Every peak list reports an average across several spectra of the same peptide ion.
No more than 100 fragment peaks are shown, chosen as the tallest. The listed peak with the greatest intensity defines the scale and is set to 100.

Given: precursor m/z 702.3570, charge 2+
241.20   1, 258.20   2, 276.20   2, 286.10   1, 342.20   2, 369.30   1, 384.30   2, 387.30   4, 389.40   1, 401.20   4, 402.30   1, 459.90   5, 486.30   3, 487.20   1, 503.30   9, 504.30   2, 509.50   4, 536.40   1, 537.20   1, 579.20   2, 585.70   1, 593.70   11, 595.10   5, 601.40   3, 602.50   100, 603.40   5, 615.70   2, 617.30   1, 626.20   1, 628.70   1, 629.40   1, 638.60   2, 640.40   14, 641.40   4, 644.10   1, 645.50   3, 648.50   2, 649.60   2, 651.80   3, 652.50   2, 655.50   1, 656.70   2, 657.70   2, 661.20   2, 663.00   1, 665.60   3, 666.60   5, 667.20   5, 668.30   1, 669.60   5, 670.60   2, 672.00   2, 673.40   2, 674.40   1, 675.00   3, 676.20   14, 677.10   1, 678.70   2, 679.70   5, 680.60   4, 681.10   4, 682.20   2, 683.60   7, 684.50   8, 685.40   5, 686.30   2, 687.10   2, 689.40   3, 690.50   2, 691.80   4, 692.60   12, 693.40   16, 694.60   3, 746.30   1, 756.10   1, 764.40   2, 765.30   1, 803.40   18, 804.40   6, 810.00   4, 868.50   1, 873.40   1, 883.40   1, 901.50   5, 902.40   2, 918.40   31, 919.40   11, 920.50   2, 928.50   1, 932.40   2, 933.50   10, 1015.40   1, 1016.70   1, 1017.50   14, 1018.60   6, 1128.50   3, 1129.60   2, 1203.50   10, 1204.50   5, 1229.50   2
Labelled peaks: 602.50 is y9++ | 918.40 is y7 | 803.40 is y6 | 693.40 is parent-H2O++ | 640.40 is y5 | 1017.50 is y8 | 919.40 is y7 M+1 | 1203.50 is y9 | 503.30 is y4 | 804.40 is y6 M+1 | 1018.60 is y8 M+1 | 459.90 is y7++ | 1204.50 is y9 M+1 | 641.40 is y5 M+1 | 387.30 is b3 | 601.40 is b5 | 651.80 is y10++ | 1128.50 is b9 | 504.30 is y4 M+1 | 258.20 is y2-H2O | 1129.60 is b9 M+1
Match: TVWVDYHNITR
Confidence in the match: 0.99
Mods: none; Elemental formula: C64H94N18O18; Theoretical neutral mass: 1402.6993 Da; Intensity explained: 54%; Backbone bonds with an ion: 8 of 10; Source protein: Pyruvate kinase PKLR (Pklr, P12928); Location: 199-209; Taxon: Rattus norvegicus

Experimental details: The sample derives from Rattus norvegicus. Fragmented using CID. Fragment masses are of low resolution, good to about 0.5 m/z.